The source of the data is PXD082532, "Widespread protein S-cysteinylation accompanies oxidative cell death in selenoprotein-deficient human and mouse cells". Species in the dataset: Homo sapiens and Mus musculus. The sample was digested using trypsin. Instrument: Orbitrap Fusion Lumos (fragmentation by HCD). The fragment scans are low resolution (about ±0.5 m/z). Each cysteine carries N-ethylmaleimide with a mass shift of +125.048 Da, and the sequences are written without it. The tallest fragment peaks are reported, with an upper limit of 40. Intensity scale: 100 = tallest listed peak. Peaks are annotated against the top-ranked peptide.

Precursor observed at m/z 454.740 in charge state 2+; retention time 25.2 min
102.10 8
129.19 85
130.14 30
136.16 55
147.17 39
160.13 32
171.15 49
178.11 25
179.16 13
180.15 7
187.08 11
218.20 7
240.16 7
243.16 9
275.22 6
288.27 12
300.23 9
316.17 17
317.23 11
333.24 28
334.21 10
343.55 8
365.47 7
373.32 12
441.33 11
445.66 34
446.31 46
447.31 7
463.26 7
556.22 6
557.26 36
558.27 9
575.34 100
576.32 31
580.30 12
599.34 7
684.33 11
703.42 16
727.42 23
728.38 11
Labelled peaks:
- y5+, 575.34
- y1-H2O+, 129.19
- immonium Y, 136.16
- y4+, 446.31
- y1+, 147.17
- parent-H2O++, 445.66
- y3+, 333.24
- a1+, 178.11
- b2-H2O+ or y3-NH3+, 316.17
- y6+, 703.42
- y5++, 288.27
- b2+, 334.21
- y4+ isotope, 447.31
- b3+, 463.26
Interpretation: (+42.01)-YKELGEK (confidence 90%)
Calculated monoisotopic mass: 907.4651 Da; Intensity explained: 56%